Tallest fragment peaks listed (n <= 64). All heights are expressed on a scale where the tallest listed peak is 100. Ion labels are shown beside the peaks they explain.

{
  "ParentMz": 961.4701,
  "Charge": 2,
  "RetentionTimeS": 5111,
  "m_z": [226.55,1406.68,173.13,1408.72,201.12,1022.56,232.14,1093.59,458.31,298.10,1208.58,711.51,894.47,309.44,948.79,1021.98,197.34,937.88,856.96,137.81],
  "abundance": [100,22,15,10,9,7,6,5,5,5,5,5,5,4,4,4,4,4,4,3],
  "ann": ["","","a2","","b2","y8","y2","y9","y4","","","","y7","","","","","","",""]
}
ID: SLEADPTDAQSWYLLGR
Estimated confidence: 90%
Monoisotopic mass: 1920.9218 Da
Matched intensity: 23%
Bond coverage: 6 of 16
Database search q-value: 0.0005
Neutral mass: 1920.926 Da

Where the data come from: Organism(s): Fomitopsis pinicola. Digestion of the proteins employed trypsin. Acquisition was done on Orbitrap Exploris 480.